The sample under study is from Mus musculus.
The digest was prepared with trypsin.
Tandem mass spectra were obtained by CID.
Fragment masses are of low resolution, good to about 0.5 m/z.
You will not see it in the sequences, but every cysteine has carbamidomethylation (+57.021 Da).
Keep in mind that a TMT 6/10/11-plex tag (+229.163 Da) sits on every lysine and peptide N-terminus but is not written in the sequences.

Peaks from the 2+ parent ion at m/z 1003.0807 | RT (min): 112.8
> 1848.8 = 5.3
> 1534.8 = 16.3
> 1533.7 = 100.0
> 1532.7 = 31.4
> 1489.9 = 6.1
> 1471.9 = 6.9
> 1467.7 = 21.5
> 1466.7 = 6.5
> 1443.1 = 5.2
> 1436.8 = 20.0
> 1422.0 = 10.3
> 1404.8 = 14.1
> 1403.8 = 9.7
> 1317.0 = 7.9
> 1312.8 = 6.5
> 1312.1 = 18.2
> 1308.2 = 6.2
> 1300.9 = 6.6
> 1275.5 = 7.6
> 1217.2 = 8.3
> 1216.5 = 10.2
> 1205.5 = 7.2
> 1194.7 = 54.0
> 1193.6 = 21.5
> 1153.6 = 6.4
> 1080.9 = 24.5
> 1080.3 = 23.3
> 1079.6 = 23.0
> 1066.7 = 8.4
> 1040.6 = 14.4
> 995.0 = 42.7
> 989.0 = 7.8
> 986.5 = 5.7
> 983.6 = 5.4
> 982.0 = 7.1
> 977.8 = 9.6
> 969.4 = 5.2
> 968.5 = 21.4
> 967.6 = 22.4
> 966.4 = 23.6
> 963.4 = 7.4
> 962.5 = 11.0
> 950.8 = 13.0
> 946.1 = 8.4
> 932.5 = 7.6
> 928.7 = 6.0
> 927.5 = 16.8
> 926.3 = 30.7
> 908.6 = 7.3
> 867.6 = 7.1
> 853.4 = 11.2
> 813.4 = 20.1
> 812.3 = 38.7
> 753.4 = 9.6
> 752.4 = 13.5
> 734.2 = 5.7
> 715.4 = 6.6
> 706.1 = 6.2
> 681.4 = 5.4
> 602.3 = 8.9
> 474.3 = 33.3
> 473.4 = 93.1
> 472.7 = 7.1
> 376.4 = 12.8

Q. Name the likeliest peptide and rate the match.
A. FSAGNFLINPLEPK 0.99

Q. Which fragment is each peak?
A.
ion	m/z
y2	473.4
parent-NH3++	995.0
y5	812.3
y2 isotope	474.3
b12	1532.7
y6	926.3
b7	966.4
b8	1079.6
b9	1193.6
y5 isotope	813.4
y6 isotope	927.5
y1	376.4
b6	853.4
b11	1403.8
y3	602.3
y6-H2O	908.6
y4	715.4
b5	706.1